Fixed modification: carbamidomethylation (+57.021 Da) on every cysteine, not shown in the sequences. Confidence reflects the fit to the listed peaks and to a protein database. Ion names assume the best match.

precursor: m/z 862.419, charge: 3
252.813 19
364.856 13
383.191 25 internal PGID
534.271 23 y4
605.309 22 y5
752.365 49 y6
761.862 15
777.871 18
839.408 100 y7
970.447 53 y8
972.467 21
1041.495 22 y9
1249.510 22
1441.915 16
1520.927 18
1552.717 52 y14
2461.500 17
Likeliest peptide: AMISELLGAFPGIDEAMSFAEVMR (0.90)
PTMs: none
Theoretical neutral mass: 2584.2376 Da
Share of listed intensity explained: 68%
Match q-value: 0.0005
Protein: ATPase ASNA1 homolog (v1g161623, A7RQM5)
Residues: 120-143
Observed mass: 2584.235 Da

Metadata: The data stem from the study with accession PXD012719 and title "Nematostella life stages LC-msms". Species of origin: Nematostella vectensis. The peptides come from proteins digested with trypsin. Data were collected on Q Exactive. These are deconvoluted peaks, so an ion of higher charge, the precursor included, can appear at its 1+ m/z.